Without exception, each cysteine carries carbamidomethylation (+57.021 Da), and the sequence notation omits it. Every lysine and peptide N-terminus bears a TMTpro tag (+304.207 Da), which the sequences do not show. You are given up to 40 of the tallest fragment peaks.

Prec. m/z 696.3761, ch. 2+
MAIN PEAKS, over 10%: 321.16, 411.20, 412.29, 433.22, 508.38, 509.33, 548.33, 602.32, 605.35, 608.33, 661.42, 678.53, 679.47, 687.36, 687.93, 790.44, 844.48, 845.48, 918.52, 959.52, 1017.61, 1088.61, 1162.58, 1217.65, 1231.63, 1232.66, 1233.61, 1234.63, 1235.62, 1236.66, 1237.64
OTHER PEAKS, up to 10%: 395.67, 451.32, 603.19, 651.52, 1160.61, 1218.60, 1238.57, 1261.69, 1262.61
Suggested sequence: QDLEQVAER
How sure: secure
Modifications: only the fixed ones; Chemical formula: C52[13C]7H99N15[15N]2O21; Calculated monoisotopic mass: 1390.7377 Da; Error: -0.0 ppm; Share of listed intensity explained: 42%; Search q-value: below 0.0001; Precursor neutral mass: 1390.738 Da; Residues whose order the peaks leave open: none
Ions assigned:
mz,ion
844.48,y7
548.33,b2
1217.65,b8
790.44,b4
687.36,precursor-H2O²⁺
602.32,y5
1017.61,b6
959.52,y8
918.52,b5
661.42,b3
1088.61,b7
845.48,y7 M+1
433.22,b1
1218.60,b8 M+1
603.19,y5 M+1

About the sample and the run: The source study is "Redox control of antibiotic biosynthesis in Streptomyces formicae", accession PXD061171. Sample organism: Streptomyces formicae. Conditions of this sample: material: whole-cell biomass; medium: SFM agar; time: 5 days growth. Digestion enzyme: trypsin. Data were collected with CID fragmentation on Orbitrap Eclipse. MS2 resolution: low (0.5 m/z tolerance).